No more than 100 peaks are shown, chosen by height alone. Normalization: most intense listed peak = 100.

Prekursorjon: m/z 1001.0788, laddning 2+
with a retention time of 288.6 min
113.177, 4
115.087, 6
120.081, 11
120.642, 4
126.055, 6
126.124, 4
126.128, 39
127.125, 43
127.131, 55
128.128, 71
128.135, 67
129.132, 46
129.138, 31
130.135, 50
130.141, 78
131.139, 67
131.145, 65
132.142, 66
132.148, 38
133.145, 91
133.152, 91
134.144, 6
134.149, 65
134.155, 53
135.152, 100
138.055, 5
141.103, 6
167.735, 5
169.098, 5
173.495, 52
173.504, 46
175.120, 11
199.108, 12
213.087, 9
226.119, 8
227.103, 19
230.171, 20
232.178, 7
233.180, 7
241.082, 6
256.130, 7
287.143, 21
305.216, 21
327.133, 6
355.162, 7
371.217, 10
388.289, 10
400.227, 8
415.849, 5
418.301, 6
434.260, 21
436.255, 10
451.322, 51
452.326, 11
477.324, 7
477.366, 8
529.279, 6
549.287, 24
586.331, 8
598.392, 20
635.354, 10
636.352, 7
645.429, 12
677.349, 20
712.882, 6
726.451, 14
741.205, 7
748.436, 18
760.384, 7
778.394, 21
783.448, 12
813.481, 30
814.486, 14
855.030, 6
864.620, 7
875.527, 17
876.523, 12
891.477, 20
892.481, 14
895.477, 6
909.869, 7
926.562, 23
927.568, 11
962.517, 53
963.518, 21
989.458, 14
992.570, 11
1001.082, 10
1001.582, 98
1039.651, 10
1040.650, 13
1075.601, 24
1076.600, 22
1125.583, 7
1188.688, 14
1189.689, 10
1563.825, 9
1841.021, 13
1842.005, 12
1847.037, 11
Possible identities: {"(+304.21)-EDQTLALLSQFK(+304.21)": "99%"}
Theoretical neutral mass: 2000.1439 Da; Share of listed intensity explained: 71%; Protein match: Spliceosome-associated protein CWC27 homolog (Cwc27, Q3TKY6); Neutral mass: 2000.143 Da; Residues whose order the peaks leave open: none
Ion assignments: immonium F at 120.081, reporter ion at 126.124, reporter ion at 126.128, reporter ion at 127.125, reporter ion at 127.131, reporter ion at 128.128, reporter ion at 128.135, reporter ion at 129.132, reporter ion at 129.138, reporter ion at 130.135, reporter ion at 130.141, reporter ion at 131.139, reporter ion at 131.145, reporter ion at 132.142, reporter ion at 132.148, reporter ion at 133.145, reporter ion at 133.152, reporter ion at 134.144, reporter ion at 134.149, reporter ion at 134.155, reporter ion at 135.152, cleaved tag at 305.216, b1 at 434.260, y1 at 451.322, y1 M+1 at 452.326, b2 at 549.287, y2 at 598.392, b3 at 677.349, y3 at 726.451, b4-H2O at 760.384, b4 at 778.394, y4 at 813.481, y4 M+1 at 814.486, b5 at 891.477, b5 M+1 at 892.481, y5 at 926.562, y5 M+1 at 927.568, b6 at 962.517, b6 M+1 at 963.518, p-NH3++ at 992.570, p++ at 1001.082, y6 at 1039.651, b7 at 1075.601, b7 M+1 at 1076.600, b8 at 1188.688, b8 M+1 at 1189.689

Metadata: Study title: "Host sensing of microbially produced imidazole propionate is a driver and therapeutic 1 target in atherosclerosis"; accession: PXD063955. Sample: Mus musculus. The protease here was trypsin. The instrument was Orbitrap Fusion, and the fragmentation method was HCD.